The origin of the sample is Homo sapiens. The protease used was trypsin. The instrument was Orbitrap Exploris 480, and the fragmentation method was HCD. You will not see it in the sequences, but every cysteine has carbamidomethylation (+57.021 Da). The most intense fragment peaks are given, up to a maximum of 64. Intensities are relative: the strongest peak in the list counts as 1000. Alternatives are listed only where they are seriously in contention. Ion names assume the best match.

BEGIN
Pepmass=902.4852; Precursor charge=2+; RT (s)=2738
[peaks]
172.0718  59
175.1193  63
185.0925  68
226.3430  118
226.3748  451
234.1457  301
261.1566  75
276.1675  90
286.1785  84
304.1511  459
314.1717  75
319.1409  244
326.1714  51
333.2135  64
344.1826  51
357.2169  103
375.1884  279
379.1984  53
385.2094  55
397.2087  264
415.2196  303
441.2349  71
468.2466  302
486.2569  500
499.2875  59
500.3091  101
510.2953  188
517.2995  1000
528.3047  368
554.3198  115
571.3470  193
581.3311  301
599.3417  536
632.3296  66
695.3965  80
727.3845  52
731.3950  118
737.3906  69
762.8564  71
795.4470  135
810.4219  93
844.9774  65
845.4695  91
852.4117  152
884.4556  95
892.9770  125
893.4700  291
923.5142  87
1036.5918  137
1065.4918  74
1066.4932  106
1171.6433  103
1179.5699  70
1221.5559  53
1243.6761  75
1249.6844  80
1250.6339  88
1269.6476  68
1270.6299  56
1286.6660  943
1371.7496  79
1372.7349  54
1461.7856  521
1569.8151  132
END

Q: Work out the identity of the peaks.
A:
| m/z | ion |
|---|---|
| 175.1193 | y1 +R |
| 695.3965 | y6 |
| 810.4219 | y7 +D |
| 923.5142 | y8 +L |
| 1036.5918 | y9 +L |
| 1461.7856 | y13 |
| 731.3950 | y13²⁺ |
| 795.4470 | y14²⁺ +K |
| 844.9774 | y15²⁺ +V |
| 326.1714 | b3-NH3 |

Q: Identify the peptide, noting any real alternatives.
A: {"DVKPDNVLLDVNGHIR": "probable"}

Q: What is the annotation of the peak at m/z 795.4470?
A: For m/z 795.4470, the assignment is y14²⁺: the last 14 residues (KPDNVLLDVNGHIR), charge 2+.

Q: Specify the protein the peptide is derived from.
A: Serine/threonine-protein kinase MRCK gamma (CDC42BPG, Q6DT37), residues 195 to 210.

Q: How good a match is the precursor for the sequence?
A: theoretical_mz=902.4892; error=-4.5 ppm.

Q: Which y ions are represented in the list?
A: y1, y6, y7, y8, y9, y13, y14 and y15.